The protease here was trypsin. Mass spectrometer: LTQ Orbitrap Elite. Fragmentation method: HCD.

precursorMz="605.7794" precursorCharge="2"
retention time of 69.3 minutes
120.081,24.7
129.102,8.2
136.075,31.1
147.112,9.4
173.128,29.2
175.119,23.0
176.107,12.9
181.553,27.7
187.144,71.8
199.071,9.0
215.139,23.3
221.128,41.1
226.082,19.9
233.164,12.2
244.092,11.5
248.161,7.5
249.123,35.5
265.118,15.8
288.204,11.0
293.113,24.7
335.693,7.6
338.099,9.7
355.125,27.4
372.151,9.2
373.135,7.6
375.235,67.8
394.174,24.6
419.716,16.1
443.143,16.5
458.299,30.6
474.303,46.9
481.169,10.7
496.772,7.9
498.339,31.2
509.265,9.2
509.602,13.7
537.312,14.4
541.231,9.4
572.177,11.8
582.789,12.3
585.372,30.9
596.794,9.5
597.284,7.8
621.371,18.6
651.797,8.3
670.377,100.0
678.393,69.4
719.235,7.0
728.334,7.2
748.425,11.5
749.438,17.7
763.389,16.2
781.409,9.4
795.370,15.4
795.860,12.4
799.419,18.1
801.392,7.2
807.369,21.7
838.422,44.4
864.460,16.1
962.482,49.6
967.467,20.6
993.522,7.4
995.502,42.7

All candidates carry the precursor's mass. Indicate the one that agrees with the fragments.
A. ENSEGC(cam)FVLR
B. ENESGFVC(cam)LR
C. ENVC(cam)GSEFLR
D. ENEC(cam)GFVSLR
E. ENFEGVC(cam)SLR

D (ENEC(cam)GFVSLR). How many b and y ions match? 4 for A, 7 for B, 4 for C, 11 for D and 5 for E.

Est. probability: 99%
Marked peaks: 120.081 -> F immonium | 175.119 -> y1 | 226.082 -> b2-18 | 244.092 -> b2 | 288.204 -> y2 | 355.125 -> b3-18 | 373.135 -> b3 | 375.235 -> y3 | 419.716 -> y7^2 | 474.303 -> y4 | 572.177 -> b5-18 | 621.371 -> y5 | 678.393 -> y6 | 838.422 -> y7 | 967.467 -> y8
Another precursor seems to contribute: FTYEPDPITK, 2+, precursor 605.80. Ions: 147.112 -> y1 | 248.161 -> y2 | 249.123 -> b2 | 458.299 -> y4 | 541.231 -> b4 | 670.377 -> y6 | 799.419 -> y7 | 962.482 -> y8